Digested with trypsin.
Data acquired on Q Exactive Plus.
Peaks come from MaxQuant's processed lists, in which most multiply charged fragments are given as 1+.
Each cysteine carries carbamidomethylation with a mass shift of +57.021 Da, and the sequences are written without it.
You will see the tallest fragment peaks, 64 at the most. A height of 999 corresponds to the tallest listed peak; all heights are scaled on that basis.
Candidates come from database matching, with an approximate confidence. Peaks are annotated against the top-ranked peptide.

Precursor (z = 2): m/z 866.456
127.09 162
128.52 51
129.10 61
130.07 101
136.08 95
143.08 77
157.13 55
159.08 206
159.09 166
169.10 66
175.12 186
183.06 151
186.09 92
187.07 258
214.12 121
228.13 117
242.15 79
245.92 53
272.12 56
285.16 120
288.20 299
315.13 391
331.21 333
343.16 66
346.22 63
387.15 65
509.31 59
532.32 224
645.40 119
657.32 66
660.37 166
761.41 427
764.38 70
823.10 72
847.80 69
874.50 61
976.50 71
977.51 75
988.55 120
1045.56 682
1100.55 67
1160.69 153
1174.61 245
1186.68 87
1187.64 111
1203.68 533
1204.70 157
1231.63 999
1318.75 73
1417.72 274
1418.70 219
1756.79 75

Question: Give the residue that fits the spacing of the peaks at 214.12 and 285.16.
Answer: With a residue mass of 71.04, alanine (A) matches the gap of 71.04.

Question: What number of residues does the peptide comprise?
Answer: It has 16 residues.

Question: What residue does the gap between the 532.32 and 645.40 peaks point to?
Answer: Observed 113.08, residue mass 113.08, matched to leucine or isoleucine (L/I).

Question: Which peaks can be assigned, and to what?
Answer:
1203.68 → y10
532.32 → y4
175.12 → y1
214.12 → b3
285.16 → b4
645.40 → y5
1186.68 → y10-NH3
143.08 → b2
346.22 → y2

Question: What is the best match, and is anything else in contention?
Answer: {"AAAAEDPFNTVISVK[Carbamyl]R": "fairly high"}